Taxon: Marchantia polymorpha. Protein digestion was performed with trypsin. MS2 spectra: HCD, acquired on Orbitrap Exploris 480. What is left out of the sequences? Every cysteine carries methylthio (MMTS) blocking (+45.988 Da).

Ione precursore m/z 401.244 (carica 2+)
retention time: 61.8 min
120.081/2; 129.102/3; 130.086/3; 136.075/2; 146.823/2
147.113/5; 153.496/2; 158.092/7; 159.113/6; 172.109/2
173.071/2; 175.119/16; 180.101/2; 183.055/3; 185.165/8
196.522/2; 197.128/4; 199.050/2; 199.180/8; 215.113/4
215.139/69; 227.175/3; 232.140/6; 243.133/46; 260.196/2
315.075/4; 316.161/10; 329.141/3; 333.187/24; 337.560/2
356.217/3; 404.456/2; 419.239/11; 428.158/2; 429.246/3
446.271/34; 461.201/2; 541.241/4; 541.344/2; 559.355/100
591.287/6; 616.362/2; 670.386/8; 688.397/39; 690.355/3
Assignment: LELLTGR
Match probability: 0.70
Other contenders: LELITGR - 0.25
Peak assignments under the best match:
y1	175.119
y2	232.140
y3	333.187
y4	446.271
y5	559.355
y6	688.397
b2	243.133
b3	356.217
y1-NH3	158.092
y2-NH3	215.113
y3-NH3	316.161
y4-NH3	429.246
y5-H2O	541.344
y6-H2O	670.386
a2	215.139
int. LL-CO	199.180
int. LL	227.175